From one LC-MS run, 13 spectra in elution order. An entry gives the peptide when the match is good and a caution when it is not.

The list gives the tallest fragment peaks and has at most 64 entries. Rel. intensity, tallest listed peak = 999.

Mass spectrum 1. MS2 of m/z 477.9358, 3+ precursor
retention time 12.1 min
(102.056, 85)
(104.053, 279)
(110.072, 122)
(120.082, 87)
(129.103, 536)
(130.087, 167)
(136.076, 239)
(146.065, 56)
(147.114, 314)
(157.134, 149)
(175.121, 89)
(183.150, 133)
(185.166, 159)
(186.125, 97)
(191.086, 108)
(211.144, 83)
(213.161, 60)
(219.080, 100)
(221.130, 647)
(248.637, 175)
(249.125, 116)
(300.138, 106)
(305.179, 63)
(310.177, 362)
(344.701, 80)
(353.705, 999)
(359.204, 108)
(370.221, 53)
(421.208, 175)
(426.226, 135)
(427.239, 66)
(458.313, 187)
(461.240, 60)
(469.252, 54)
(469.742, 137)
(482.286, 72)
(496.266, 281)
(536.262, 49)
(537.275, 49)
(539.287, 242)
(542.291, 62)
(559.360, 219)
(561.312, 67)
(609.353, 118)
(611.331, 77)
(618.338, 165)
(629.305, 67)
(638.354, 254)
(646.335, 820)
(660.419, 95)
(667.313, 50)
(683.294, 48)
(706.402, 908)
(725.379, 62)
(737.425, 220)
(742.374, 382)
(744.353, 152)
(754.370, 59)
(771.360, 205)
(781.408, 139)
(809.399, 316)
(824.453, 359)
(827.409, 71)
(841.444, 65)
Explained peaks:
175.121,y(1) +R
458.313,y(4) +GIL
559.360,y(5) +T
542.291,b(6)
537.275,y(10)-NH3++
211.144,b(2)-NH3
754.370,b(8)-H2O
102.056,immonium E
Leading candidate: VKGGAEETTTGILR, fairly confident
Intensity explained: 7%; Backbone bonds with an ion: 4 of 13; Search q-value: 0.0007

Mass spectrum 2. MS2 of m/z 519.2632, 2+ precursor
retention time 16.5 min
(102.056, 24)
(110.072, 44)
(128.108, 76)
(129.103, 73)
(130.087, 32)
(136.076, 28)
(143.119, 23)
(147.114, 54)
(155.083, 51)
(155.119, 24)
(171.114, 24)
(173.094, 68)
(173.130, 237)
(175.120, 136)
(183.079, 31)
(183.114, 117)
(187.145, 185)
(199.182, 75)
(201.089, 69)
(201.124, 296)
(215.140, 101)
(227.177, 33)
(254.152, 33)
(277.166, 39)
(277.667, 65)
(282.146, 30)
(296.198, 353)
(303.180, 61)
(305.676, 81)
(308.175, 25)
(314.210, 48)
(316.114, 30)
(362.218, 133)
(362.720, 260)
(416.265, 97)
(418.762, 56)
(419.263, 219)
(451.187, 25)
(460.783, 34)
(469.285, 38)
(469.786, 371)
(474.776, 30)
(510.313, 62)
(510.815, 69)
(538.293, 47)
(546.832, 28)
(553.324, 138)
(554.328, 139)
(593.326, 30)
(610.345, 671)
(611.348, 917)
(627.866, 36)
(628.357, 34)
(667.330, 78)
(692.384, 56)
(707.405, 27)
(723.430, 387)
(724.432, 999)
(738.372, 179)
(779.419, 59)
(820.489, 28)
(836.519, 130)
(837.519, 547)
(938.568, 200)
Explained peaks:
147.114,y(1) +K
538.293,y(4) +DYI
667.330,y(5) +E
738.372,y(6) +A
201.089,b(2) +EA
129.103,y(1)-H2O
130.087,y(1)-NH3
183.079,b(2)-H2O
282.146,b(3)-H2O
102.056,a(1)
173.094,a(2)
136.076,immonium Y
Leading candidate: EAVAEDYIK, fairly confident
Intensity explained: 8%; Backbone bonds with an ion: 5 of 8; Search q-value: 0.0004
Likely co-fragmented peptide: VTILGHLQR [z=2] - y(1) 175.120, b(2) 201.124, y(2) 303.180, b(3) 314.210, y(3) 416.265, y(4) 553.324, y(5) 610.345, y(6) 723.430, y(7) 836.519

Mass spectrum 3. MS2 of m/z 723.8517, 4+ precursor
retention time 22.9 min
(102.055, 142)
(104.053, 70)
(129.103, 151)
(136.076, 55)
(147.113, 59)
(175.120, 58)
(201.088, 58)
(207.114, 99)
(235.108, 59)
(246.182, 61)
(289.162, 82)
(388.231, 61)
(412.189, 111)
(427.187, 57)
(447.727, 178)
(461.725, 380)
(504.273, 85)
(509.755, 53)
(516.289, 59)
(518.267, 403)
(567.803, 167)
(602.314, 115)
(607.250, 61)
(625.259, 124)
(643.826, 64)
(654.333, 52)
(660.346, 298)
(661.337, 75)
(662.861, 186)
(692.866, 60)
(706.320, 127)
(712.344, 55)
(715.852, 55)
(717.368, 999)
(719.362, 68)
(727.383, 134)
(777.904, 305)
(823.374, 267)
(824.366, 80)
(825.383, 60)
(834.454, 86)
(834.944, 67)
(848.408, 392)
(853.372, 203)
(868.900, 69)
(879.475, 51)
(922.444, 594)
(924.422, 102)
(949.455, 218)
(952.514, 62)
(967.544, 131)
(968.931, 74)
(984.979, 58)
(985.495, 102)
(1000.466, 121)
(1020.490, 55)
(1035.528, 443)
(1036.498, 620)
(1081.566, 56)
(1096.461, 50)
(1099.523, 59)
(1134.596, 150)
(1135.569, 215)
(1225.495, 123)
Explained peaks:
147.113,y(1) +K
246.182,y(2) +V
967.544,y(8)
1081.566,y(9) +N
662.861,y(12)++ +GSV
727.383,y(13)++ +E
777.904,y(14)++ +T
834.454,y(15)++ +L
984.979,y(18)++ +GDE
1020.490,y(19)++ +A
625.259,b(6)
853.372,b(8) +VE
427.187,b(8)++
924.422,b(9) +A
1096.461,b(11) +GD
1225.495,b(12) +E
129.103,y(1)-H2O
654.333,y(12)-NH3++
607.250,b(6)-H2O
706.320,b(7)-H2O
102.055,immonium E
104.053,immonium M
Leading candidate: VHDGDTVEAGDELTEGSVNPHDMLKVK, fairly confident
Intensity explained: 25%; Backbone bonds with an ion: 12 of 26; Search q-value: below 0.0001
Likely co-fragmented peptide: TGAGHGVDQVLVSTMGGSQVNR [z=3] - y(1) 175.120, y(2) 289.162, y(3) 388.231, y(4) 516.289, y(6) 660.346, y(7) 717.368, b(9) 823.374, y(8) 848.408, b(10) 922.444, y(9) 949.455, b(11) 1035.528, b(12) 1134.596

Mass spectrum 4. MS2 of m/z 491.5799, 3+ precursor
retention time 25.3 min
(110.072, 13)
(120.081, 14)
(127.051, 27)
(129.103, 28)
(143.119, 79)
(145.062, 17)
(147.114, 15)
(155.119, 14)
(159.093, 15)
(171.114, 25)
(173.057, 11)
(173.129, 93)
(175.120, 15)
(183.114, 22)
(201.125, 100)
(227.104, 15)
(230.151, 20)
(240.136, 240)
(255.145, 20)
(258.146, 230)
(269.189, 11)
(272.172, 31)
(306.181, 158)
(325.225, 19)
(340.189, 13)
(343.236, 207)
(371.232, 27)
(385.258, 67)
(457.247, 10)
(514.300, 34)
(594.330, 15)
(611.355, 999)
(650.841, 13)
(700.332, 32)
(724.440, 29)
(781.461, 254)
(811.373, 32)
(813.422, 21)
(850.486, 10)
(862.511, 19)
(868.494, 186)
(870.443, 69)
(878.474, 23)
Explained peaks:
147.114,y(1) +K
862.511,y(7)
650.841,y(10)++ +WDH
173.057,b(2) +GD
129.103,y(1)-H2O
258.146,y(2)-NH3
371.232,y(3)-NH3
145.062,a(2)
110.072,immonium H
159.093,immonium W
Leading candidate: GDWDHPYLTLQK, fairly confident
Intensity explained: 12%; Backbone bonds with an ion: 3 of 11; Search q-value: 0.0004
Likely co-fragmented peptide: LSGLPELPR [z=2] - y(1) 175.120, b(2) 201.125, y(2) 272.172, y(3) 385.258, y(4) 514.300, y(5) 611.355, y(6) 724.440, y(7) 781.461, y(8) 868.494

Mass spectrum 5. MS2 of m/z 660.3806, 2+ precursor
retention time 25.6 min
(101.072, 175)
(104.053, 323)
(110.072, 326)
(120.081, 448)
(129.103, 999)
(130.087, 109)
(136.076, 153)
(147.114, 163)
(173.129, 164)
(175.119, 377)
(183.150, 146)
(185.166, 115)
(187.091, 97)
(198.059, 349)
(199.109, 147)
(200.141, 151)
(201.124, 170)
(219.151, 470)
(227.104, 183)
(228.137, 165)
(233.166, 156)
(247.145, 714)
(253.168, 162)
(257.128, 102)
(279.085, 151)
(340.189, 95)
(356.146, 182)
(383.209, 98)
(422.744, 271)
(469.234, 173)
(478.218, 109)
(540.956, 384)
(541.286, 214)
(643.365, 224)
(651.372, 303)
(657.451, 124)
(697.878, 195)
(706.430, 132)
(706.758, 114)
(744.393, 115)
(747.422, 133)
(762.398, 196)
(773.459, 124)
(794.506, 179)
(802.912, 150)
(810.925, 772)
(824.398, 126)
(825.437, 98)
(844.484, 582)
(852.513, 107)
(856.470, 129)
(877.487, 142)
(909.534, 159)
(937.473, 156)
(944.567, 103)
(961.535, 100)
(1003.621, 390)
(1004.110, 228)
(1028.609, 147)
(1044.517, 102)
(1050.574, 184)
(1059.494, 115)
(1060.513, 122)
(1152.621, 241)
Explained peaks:
175.119,y(1) +R
824.398,y(8)
937.473,y(9) +L
469.234,y(9)++
1050.574,y(10) +L
944.567,b(8)
253.168,b(2)-NH3
651.372,precursor-H2O++
120.081,immonium F
Leading candidate: LRLLETFAGSGR, fairly confident
Intensity explained: 14%; Backbone bonds with an ion: 5 of 11; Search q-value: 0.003

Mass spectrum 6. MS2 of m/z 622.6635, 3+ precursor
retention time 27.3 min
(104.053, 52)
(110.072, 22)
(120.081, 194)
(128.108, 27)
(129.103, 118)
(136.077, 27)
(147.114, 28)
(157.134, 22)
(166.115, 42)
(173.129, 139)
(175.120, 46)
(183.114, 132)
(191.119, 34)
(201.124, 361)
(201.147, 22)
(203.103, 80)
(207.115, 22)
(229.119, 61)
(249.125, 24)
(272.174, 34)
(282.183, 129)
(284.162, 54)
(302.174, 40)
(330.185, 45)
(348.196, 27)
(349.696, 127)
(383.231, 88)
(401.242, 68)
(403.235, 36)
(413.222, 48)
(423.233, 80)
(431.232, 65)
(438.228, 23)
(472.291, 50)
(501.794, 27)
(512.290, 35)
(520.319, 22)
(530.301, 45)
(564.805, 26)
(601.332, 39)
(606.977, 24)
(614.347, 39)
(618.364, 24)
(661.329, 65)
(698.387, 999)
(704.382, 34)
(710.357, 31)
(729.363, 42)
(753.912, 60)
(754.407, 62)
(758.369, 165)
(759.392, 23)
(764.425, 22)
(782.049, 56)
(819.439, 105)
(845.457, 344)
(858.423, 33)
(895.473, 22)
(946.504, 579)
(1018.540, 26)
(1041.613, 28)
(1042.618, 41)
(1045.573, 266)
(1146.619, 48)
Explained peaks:
147.114,y(1) +K
764.425,y(6)
895.473,y(7) +M
704.382,y(11)++
753.912,y(12)++ +V
819.439,y(13)++ +M
229.119,b(2) +DL
858.423,b(7)
129.103,y(1)-H2O
201.124,a(2)
104.053,immonium M
120.081,immonium F
754.407,y(12)++ 13C
Leading candidate: DLMVDRQIMFDNLKK, confident
Intensity explained: 20%; Backbone bonds with an ion: 7 of 14; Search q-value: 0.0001
Likely co-fragmented peptide: VTVTFPESLPR [z=2] - y(1) 175.120, y(2) 272.174, b(4) 401.242, y(4) 472.291, y(5) 601.332, y(6) 698.387, y(7) 845.457, y(8) 946.504, y(9) 1045.573, y(10) 1146.619

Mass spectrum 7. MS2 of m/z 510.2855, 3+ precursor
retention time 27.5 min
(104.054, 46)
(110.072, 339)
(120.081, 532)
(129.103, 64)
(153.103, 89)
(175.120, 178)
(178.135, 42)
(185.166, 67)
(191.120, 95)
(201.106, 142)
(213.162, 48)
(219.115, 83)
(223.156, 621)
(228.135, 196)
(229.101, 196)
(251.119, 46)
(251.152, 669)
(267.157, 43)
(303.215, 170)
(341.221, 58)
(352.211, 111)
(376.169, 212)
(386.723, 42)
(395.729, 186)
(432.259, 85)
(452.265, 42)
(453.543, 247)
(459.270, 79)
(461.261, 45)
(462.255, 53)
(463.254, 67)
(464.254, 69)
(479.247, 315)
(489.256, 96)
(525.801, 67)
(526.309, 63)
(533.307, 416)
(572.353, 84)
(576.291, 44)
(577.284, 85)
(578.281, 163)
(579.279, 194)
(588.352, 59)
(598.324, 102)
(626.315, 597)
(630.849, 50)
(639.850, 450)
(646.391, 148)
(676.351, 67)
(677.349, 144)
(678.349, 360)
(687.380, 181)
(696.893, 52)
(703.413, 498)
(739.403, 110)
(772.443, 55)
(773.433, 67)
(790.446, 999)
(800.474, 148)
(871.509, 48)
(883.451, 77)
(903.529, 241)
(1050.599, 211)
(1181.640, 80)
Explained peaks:
175.120,y(1) +R
303.215,y(2) +K
432.259,y(3) +E
533.307,y(4) +T
267.157,y(4)++
646.391,y(5) +L
703.413,y(6) +G
352.211,y(6)++
790.446,y(7) +S
395.729,y(7)++
903.529,y(8) +L
452.265,y(8)++
1050.599,y(9) +F
525.801,y(9)++
1181.640,y(10) +M
639.850,y(11)++ +P
251.152,b(2) +HL
479.247,b(4) +PM
626.315,b(5) +F
739.403,b(6) +L
883.451,b(8) +SG
386.723,y(7)-H2O++
630.849,y(11)-H2O++
223.156,a(2)
598.324,a(5)
201.106,PM-CO internal
229.101,PM internal
376.169,PMF internal
489.256,LPMF internal
576.291,PMFLS internal
104.054,immonium M
110.072,immonium H
120.081,immonium F
Leading candidate: HLPMFLSGLTEKR, confident
Intensity explained: 72%; Backbone bonds with an ion: 11 of 12; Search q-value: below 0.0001

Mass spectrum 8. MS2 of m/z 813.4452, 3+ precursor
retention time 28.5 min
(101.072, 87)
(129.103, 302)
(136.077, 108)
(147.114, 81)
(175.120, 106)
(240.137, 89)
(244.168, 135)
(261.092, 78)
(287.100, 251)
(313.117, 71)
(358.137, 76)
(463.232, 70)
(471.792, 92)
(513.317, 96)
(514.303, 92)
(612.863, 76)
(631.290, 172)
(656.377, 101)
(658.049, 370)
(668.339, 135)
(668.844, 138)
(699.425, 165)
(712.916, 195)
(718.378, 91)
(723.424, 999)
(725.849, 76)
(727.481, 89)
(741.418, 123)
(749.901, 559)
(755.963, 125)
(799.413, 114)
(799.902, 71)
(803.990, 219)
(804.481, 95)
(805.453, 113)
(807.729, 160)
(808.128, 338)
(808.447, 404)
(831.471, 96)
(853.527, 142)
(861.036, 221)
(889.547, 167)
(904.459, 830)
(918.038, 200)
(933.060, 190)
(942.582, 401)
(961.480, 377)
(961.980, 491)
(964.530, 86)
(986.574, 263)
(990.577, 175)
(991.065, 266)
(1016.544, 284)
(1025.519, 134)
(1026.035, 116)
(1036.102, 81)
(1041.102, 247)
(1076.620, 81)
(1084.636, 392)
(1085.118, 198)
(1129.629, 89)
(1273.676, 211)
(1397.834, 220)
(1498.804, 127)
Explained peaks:
147.114,y(1) +K
244.168,y(2) +P
727.481,y(6)
1397.834,y(13)
699.425,y(13)++
755.963,y(14)++ +I
861.036,y(16)++ +PI
889.547,y(17)++ +G
933.060,y(18)++ +S
990.577,y(19)++ +D
1041.102,y(20)++ +T
1076.620,y(21)++ +A
287.100,b(3) +GND
358.137,b(4) +A
129.103,y(1)-H2O
803.990,y(15)-NH3++
1025.519,b(21)-NH3++
Leading candidate: GNDATDSGPIIGGGSLWILKNKPK, fairly confident
Intensity explained: 23%; Backbone bonds with an ion: 11 of 23; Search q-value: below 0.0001
Likely co-fragmented peptide: KRLDSLTKPQGSLGQLEEIATR [z=3] - y(1) 175.120, b(4) 513.317, y(6) 718.378, b(8) 942.582, y(9) 1016.544, y(10) 1129.629, y(12) 1273.676, y(14) 1498.804

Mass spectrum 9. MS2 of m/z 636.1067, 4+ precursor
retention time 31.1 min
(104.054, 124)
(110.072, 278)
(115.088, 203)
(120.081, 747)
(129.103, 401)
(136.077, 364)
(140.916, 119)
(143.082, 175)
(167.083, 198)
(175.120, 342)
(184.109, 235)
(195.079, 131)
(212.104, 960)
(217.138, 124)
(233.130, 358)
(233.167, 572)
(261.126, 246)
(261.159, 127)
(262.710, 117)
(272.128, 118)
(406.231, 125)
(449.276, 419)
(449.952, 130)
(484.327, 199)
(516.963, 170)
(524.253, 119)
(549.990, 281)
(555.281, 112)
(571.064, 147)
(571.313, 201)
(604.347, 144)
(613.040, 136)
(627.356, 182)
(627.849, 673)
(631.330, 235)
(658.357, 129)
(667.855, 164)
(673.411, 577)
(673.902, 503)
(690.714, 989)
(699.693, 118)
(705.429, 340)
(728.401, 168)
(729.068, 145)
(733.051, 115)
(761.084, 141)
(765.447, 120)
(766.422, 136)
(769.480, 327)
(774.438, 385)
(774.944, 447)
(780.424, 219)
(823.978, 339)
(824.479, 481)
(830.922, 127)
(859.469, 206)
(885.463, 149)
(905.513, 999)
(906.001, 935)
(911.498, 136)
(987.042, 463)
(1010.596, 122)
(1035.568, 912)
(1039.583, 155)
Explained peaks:
175.120,y(1) +R
484.327,y(4) +PLV
765.447,y(7) +GSH
673.411,y(12)++
449.276,y(12)+++
774.438,y(14)++ +SD
823.978,y(15)++ +V
905.513,y(16)++ +Y
987.042,y(17)++ +Y
658.357,y(17)+++
1035.568,y(18)++ +P
690.714,y(18)+++
761.084,y(20)+++ +PN
571.064,y(20)++++
261.159,b(2) +FL
233.167,a(2)
184.109,PN-CO internal
212.104,PN internal
233.130,PY-CO internal
261.126,PY internal
110.072,immonium H
120.081,immonium F
136.077,immonium Y
571.313,y(20)++++ 13C
774.944,y(14)++ 13C
824.479,y(15)++ 13C
Leading candidate: FLPNPYYVSDLRPLTGSHPLVR, fairly confident
Intensity explained: 58%; Backbone bonds with an ion: 10 of 21; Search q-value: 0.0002

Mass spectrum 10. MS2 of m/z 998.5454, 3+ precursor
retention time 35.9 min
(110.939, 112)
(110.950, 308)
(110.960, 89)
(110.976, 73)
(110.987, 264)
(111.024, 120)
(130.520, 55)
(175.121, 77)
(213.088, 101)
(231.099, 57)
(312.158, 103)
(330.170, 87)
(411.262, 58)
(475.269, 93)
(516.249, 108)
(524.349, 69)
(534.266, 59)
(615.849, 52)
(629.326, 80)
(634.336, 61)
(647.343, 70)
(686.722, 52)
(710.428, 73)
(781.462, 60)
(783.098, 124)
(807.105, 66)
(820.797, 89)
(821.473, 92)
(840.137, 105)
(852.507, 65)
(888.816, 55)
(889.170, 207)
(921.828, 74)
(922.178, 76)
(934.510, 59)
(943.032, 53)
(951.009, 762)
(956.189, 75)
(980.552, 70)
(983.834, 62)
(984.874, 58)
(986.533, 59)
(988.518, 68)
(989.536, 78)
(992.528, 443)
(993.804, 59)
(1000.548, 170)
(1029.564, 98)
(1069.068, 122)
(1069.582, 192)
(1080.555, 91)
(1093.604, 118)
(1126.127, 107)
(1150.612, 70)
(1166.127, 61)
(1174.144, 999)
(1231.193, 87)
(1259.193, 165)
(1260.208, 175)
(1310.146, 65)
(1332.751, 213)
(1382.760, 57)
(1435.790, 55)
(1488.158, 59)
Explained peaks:
175.121,y(1) +R
634.336,y(5)
1080.555,y(9)
951.009,y(17)++
1000.548,y(18)++ +V
1069.068,y(19)++ +H
1174.144,y(21)++ +PL
1259.193,y(23)++ +GL
1332.751,y(24)++ +F
231.099,b(2) +ET
330.170,b(3) +V
534.266,b(5) +FG
647.343,b(6) +L
1093.604,b(10)
213.088,b(2)-H2O
312.158,b(3)-H2O
516.249,b(5)-H2O
629.326,b(6)-H2O
992.528,precursor-H2O+++
Leading candidate: ETVFGLPLHVPPLRGGKDFLGEQPYAR, fairly confident
Intensity explained: 49%; Backbone bonds with an ion: 11 of 26; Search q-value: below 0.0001

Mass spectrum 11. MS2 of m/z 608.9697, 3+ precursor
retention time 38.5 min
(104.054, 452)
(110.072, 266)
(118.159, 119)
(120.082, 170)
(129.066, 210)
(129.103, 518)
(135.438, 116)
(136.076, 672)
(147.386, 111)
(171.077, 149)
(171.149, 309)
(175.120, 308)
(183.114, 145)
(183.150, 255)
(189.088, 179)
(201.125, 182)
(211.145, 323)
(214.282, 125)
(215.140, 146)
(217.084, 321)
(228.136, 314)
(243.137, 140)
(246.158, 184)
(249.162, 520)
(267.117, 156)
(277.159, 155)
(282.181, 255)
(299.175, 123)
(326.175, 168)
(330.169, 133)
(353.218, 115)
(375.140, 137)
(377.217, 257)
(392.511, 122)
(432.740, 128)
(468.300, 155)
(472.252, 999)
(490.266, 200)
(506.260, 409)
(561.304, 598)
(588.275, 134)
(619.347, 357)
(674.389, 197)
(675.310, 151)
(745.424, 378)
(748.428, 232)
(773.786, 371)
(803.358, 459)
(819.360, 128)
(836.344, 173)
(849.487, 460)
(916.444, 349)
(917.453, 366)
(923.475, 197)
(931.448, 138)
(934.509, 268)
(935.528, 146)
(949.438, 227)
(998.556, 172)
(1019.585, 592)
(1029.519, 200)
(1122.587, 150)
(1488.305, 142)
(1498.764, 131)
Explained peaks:
175.120,y(1) +R
490.266,y(4) +DSL
561.304,y(5) +A
674.389,y(6) +L
745.424,y(7) +A
836.344,b(7)
949.438,b(8) +L
472.252,y(4)-H2O
104.054,immonium M
120.082,immonium F
Leading candidate: KDFDQDSLMALADSLR, fairly confident
Intensity explained: 22%; Backbone bonds with an ion: 7 of 15; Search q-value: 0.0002
Likely co-fragmented peptide: TDIYLDPLIKPLGVNHKFGAEVLETTR [z=5] - b(2) 217.084, b(3) 330.169, y(3) 377.217, y(4) 506.260, y(5) 619.347, y(10) 1122.587

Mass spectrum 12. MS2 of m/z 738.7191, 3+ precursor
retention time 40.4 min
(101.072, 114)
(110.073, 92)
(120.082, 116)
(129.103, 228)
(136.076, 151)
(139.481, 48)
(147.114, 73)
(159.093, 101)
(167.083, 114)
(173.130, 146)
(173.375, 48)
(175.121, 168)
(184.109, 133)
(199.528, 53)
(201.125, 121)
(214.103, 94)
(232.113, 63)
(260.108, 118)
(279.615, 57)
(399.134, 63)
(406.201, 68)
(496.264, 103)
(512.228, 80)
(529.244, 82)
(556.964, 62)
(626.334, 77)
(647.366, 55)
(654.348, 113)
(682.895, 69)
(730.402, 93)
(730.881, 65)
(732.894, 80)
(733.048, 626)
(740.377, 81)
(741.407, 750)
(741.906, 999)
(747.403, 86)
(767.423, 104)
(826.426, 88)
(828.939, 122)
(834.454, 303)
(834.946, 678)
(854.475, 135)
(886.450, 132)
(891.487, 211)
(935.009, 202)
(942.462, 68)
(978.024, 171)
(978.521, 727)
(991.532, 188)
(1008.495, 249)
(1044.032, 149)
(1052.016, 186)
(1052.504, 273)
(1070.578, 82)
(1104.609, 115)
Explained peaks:
175.121,y(1) +R
741.407,y(13)++
834.454,y(14)++ +W
978.024,y(17)++ +SSI
260.108,b(2) +QM
732.894,y(13)-NH3++
529.244,b(5)-H2O
101.072,a(1)
232.113,a(2)
733.048,precursor-NH3+++
159.093,immonium W
741.906,y(13)++ 13C
Leading candidate: QMSSIWPQALQGWAEGLRR, tentative
Likely co-fragmented peptide: LSDEDYELFLHSLWHGVR [z=3] - b(2) 201.125, y(5) 654.348, y(7) 854.475, y(8) 991.532, y(9) 1104.609

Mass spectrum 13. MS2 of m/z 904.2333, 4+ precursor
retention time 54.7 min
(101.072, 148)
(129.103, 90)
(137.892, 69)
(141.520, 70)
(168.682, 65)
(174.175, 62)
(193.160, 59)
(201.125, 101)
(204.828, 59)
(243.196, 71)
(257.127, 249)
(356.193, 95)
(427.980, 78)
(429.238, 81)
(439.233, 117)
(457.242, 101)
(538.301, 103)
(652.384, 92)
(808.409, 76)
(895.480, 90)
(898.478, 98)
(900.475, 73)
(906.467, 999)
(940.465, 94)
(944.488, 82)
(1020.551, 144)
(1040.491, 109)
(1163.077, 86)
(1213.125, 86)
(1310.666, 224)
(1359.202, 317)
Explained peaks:
808.409,y(7)
1040.491,y(9) +TM
1163.077,y(21)++
1310.666,y(24)++ +PVV
1359.202,y(25)++ +P
906.467,y(25)+++
257.127,b(3) +GAQ
356.193,b(4) +V
457.242,b(5) +T
439.233,b(5)-H2O
538.301,b(6)-H2O
101.072,a(2)
201.125,VT internal
429.238,TVLD internal
Leading candidate: GAQVTVLDLPPVVELMGERAEKAGITMISGDFNR, tentative

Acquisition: Material from Acididesulfobacillus acetoxydans was analysed. The sample: strain: DSM 29876; material: cells; medium: anoxic basal medium with glycerol and yeast extract; time: mid-exponential phase; treatment: nitrate as electron acceptor (20 mM nitrate). Proteolysis: trypsin. Spectra were recorded on Orbitrap Exploris 480 using HCD fragmentation.